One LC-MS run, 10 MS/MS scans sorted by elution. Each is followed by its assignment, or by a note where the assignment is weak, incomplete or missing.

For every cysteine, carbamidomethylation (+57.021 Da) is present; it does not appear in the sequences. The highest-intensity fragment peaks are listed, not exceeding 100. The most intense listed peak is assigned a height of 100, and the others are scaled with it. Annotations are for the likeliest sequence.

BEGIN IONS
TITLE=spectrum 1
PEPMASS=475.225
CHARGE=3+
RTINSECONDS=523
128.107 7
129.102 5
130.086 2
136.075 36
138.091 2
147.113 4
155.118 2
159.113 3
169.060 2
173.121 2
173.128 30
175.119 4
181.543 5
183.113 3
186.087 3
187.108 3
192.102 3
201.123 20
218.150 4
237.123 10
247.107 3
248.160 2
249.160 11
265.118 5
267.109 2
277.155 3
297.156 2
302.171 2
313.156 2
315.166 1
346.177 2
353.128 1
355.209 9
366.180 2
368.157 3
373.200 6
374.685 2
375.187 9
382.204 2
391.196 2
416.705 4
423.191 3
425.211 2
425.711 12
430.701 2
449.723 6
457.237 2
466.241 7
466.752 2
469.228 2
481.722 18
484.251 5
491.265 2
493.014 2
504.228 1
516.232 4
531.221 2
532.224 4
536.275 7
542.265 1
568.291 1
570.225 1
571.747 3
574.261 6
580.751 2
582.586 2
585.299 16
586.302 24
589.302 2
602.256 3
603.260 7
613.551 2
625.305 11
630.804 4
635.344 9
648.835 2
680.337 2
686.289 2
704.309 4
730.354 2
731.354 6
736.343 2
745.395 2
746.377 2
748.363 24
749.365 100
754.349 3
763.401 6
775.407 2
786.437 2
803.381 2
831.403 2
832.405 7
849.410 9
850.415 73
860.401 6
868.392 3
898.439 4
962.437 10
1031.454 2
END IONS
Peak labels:
175.119 y1 +R
589.302 y5
736.343 y6 +M[Oxidation]
962.437 y8 +PE
481.722 y8++
574.261 y10++ +GQ
630.804 y11++ +L
277.155 b2 +YL
898.439 y8-CH4SO
449.723 y8-CH4SO++
542.265 b5-NH3
249.160 a2
136.075 Imm-Y
Likeliest peptide: YLGQPEM[Oxidation]GDKNR [about even, 50%]
Measured neutral mass: 1422.653 Da
Looks chimeric with: VSQVIM[Oxidation]EK/2 at m/z 475.25, with y1 147.113, b2 187.108, b3 315.166, y3 423.191, y4 536.275, y5 635.344, y6 763.401

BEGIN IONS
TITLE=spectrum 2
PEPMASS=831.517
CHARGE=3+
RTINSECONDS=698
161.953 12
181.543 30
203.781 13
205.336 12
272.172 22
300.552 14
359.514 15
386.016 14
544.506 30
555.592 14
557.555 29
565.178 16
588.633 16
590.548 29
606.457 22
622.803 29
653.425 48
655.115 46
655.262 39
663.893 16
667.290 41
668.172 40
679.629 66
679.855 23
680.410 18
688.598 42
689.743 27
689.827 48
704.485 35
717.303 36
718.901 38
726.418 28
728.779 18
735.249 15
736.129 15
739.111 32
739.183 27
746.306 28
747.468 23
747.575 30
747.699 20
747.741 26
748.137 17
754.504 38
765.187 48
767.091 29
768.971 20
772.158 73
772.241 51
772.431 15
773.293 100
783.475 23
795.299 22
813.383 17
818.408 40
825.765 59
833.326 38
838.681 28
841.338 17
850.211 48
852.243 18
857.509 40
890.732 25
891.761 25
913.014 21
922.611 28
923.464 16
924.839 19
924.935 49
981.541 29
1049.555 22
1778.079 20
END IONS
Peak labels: no ion series assigned
Likeliest peptide: unassigned
Measured neutral mass: 2491.529 Da

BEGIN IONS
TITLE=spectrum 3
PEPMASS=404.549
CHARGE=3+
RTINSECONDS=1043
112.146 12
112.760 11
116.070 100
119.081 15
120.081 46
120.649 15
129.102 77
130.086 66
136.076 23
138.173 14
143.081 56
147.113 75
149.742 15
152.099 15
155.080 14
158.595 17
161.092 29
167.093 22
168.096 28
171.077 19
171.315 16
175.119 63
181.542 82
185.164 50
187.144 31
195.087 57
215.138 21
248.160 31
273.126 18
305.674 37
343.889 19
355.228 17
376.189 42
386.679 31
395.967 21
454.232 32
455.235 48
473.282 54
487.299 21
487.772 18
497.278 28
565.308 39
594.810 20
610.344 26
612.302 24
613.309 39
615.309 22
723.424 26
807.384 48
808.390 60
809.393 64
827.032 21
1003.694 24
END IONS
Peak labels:
175.119 y1 +R
473.282 y4 +GLQ
610.344 y5 +H
305.674 y5++
723.424 y6 +L
455.235 b8++
Likeliest peptide: TQQMLHGLQR [more likely than not, 80%]
Measured neutral mass: 1210.625 Da

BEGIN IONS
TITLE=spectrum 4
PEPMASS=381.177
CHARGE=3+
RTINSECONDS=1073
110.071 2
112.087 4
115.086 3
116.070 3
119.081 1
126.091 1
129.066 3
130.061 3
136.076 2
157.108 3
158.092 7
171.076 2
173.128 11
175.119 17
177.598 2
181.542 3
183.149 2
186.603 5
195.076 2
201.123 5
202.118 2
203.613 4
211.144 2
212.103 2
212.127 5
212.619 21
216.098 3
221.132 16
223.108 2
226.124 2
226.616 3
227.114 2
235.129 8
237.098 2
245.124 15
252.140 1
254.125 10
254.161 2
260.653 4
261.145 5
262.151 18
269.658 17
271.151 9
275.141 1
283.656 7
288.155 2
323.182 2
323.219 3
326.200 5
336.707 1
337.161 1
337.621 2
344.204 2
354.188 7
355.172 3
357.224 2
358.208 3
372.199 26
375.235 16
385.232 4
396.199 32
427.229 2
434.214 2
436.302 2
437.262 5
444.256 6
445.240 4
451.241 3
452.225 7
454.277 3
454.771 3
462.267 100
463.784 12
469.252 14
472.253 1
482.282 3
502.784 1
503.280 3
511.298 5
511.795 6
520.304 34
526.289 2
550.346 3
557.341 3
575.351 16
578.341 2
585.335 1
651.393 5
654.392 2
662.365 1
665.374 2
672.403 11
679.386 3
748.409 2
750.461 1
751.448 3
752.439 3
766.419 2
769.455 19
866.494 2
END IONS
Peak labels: no ion series assigned
Likeliest peptide: none found
Measured neutral mass: 1140.509 Da
A peptide near this m/z would explain some peaks: TNRPPLSLSR/3 at m/z 380.89, with y1 175.119, b2 216.098, y2 262.151, b3 372.199, y3 375.235, y4 462.267, b4 469.252, y5 575.351, y6 672.403, b6 679.386, b7 766.419, y7 769.455

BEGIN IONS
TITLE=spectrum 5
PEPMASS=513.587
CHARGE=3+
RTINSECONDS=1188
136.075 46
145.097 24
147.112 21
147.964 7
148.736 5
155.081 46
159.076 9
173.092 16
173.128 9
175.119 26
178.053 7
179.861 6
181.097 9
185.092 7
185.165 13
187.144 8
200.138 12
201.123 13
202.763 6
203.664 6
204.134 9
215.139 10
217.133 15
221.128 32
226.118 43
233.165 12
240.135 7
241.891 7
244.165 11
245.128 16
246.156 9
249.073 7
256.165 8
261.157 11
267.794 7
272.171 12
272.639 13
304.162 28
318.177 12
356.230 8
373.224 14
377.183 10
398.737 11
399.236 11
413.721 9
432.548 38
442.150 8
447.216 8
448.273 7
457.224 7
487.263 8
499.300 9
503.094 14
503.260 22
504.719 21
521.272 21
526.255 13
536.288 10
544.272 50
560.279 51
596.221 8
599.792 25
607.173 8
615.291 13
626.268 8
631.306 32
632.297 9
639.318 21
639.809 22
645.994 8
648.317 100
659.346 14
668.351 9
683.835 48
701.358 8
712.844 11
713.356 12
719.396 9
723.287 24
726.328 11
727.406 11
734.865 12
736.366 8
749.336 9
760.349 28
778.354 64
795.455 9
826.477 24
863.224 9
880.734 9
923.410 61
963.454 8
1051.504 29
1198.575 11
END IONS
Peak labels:
147.112 y1 +K
204.134 y2 +G
318.177 y3 +N
447.216 y4 +E
544.272 y5 +P
272.639 y5++
631.306 y6 +S
760.349 y7 +E
923.410 y8 +Y
1051.504 y9 +K
526.255 y9++
1198.575 y10 +F
599.792 y10++
648.317 y11++ +P
432.548 y11+++
683.835 y12++ +A
173.092 b2 +AT
639.318 y11-H2O++
639.809 y11-NH3++
155.081 b2-H2O
226.118 b3-H2O
145.097 a2
185.092 SP internal
217.133 PF-CO internal
245.128 PF internal
373.224 PFK internal
536.288 PFKY internal
136.075 Imm-Y
Likeliest peptide: ATAPFKYESPENGK [almost certain, 99%]
Calculated mass: 1537.7413 Da
Share of listed intensity explained: 48%
Organism: Homo sapiens
Measured neutral mass: 1537.739 Da
Stretches of unproven order: A1-T2

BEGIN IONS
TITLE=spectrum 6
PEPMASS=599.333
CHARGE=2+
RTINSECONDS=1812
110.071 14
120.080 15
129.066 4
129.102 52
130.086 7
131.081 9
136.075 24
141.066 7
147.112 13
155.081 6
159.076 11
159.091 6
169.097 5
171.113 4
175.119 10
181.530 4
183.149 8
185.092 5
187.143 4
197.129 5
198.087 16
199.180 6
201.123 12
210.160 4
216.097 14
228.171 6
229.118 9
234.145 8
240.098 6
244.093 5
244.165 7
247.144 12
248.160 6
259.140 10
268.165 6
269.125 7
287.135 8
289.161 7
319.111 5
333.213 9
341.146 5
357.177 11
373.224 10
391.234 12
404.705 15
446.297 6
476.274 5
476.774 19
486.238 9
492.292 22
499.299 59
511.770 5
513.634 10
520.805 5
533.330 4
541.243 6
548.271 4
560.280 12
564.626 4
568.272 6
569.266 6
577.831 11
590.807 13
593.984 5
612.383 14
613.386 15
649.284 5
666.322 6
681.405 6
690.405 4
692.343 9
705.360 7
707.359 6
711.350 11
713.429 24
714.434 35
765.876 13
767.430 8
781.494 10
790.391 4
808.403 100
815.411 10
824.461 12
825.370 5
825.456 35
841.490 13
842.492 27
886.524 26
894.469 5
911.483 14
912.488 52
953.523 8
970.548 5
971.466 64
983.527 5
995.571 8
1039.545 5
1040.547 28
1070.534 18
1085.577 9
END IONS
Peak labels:
175.119 y1 +R
289.161 y3 +GG
499.299 y5 +PL
612.383 y6 +L
713.429 y7 +T
841.490 y8 +Q
229.118 b2 +LD
357.177 b3 +Q
824.461 y8-NH3
476.274 y9-H2O++
568.272 b5-H2O
201.123 a2
Likeliest peptide: LDQQTLPLGGR [highly likely, 90%]
Calculated mass: 1196.6513 Da
Share of listed intensity explained: 14%
Organism: Homo sapiens
Measured neutral mass: 1196.651 Da
Stretches of unproven order: L1-D2, P7-L8

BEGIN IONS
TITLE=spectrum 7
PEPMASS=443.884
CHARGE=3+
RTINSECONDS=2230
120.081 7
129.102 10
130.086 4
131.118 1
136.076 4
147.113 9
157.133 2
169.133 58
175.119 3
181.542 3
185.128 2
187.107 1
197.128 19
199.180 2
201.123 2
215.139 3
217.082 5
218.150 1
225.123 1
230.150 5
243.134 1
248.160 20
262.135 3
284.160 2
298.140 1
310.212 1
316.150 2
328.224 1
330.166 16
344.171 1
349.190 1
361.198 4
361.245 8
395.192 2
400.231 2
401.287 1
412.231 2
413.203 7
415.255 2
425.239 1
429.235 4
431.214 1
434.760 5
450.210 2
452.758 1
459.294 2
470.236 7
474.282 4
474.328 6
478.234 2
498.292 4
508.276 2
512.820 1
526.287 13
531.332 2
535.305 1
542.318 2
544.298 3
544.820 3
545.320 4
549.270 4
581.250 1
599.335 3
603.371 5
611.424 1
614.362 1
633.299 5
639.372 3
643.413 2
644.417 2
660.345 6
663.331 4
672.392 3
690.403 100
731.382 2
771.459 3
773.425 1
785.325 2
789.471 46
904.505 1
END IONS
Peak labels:
175.119 y1 +R
361.198 y2 +W
474.282 y3 +L
545.320 y4 +A
660.345 y5 +D
731.382 y6 +A
785.325 b8
344.171 y2-NH3
450.210 b5-H2O
581.250 b6-H2O
Likeliest peptide: GAHTTMADALWR [highly likely, 90%]
Calculated mass: 1328.6296 Da
Share of listed intensity explained: 6%
Organism: Homo sapiens
Measured neutral mass: 1328.630 Da
Stretches of unproven order: G1-M6

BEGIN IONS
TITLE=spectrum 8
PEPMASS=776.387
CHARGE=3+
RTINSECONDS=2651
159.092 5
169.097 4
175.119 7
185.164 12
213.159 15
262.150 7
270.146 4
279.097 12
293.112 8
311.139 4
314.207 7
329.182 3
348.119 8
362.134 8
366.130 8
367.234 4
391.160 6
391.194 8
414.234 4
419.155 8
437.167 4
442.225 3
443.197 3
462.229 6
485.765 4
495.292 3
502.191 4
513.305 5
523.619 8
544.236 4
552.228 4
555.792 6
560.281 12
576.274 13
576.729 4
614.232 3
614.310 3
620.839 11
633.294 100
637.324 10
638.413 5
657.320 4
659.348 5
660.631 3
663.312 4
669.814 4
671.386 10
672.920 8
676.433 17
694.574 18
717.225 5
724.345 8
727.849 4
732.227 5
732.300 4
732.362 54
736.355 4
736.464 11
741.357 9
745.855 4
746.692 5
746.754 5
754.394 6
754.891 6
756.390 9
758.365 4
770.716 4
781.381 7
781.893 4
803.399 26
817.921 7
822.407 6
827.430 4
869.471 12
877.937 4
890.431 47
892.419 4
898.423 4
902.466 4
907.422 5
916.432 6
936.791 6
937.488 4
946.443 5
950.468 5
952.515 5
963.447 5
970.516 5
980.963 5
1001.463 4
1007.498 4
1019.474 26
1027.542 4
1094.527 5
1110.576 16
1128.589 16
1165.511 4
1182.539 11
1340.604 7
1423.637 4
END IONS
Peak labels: no ion series assigned
Likeliest peptide: unknown
Measured neutral mass: 2326.139 Da

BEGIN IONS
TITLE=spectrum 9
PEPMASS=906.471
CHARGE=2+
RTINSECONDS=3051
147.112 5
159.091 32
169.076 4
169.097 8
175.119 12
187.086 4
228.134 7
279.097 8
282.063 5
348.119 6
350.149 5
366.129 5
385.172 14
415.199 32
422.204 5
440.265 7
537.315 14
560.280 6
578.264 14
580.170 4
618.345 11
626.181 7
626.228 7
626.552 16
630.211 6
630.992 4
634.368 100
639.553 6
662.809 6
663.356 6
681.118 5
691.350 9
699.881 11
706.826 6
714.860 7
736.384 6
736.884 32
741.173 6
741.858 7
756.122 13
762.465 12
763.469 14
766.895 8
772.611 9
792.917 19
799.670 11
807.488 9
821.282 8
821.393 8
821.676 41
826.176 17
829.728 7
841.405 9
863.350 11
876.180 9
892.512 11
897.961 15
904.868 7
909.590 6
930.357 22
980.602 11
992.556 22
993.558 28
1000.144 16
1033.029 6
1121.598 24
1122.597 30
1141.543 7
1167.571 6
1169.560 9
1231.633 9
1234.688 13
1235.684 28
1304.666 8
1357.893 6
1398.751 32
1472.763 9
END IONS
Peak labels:
175.119 y1 +R
440.265 y4 +PPA
537.315 y5 +P
634.368 y6 +P
762.465 y7 +K
992.556 y9 +TE
1121.598 y10 +E
1234.688 y11 +L
415.199 b3 +DLW
578.264 b4 +Y
691.350 b5 +L
663.356 a5
897.961 p-NH3++
159.091 Imm-W
1122.597 y10 isotope
Likeliest peptide: DLWYLETEKPPPPAR [almost certain, 99%]
Calculated mass: 1810.9254 Da
Share of listed intensity explained: 35%
Organism: Homo sapiens
Measured neutral mass: 1810.927 Da
Stretches of unproven order: D1-W3, T7-E8, P12-A14

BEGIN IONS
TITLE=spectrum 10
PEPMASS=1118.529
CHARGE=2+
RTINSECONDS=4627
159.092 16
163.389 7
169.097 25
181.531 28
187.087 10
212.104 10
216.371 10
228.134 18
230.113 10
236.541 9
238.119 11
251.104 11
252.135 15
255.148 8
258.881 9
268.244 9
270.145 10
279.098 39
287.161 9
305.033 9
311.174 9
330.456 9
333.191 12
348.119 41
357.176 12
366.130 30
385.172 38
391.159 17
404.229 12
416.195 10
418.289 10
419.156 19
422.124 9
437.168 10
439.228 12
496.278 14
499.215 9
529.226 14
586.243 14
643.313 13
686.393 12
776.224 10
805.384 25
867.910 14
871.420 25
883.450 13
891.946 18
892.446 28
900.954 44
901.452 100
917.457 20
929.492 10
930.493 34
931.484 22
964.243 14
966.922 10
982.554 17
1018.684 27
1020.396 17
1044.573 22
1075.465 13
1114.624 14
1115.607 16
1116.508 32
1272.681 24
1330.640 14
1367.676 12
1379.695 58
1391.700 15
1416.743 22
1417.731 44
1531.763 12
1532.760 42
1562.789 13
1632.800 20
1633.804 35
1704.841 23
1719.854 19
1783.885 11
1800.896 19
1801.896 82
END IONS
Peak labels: no ion series assigned
Likeliest peptide: no reliable match
Measured neutral mass: 2235.043 Da

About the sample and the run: Origin (species): Homo sapiens. Sample conditions: strain: JVM2; material: nuclear protein extract; genotype: BioID2-SOX11 fusion; treatment: doxycycline 0.1 ug/mL and biotin 50 uM; time: 24 h; extract: streptavidin pull-down of biotinylated proteins. Digestion: trypsin. Which instrument and fragmentation? Orbitrap Fusion Lumos and HCD.